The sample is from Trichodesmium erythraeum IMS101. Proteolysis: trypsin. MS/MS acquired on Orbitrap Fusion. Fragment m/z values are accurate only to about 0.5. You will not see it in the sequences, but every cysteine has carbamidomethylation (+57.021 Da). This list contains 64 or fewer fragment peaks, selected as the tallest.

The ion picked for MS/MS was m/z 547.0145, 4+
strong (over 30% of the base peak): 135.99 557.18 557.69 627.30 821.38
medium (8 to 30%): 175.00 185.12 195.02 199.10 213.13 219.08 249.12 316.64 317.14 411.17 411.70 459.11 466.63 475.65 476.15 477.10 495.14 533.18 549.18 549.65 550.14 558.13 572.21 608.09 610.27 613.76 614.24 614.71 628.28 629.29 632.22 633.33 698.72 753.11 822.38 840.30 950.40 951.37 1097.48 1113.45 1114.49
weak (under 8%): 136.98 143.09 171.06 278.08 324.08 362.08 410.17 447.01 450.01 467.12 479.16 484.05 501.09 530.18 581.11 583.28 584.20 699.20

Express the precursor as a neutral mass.
Mass (neutral) 2184.029 Da, computed as (m/z − 1.00728) × 4.

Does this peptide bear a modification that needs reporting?
No, nothing to report.

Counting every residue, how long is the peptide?
18 residues long.

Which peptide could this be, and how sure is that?
ESYDMYGIIYEGHPNLKR - high

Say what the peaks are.
ion	m/z
y1+	175.00
y4+	530.18
y5+	627.30
y7+	821.38
y7++	411.17
y8+	950.40
y8++	475.65
y9+	1113.45
y9++	557.18
y10++	613.76
y12++	698.72
b4+	495.14
y5-NH3+	610.27
b3-H2O+	362.08
b4-H2O+	477.10
b5-H2O+	608.09
a4+	467.12
imm Y	135.99
y5+ isotope	628.28
y7+ isotope	822.38
y8+ isotope	951.37
y9+ isotope	1114.49

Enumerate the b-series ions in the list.
b4.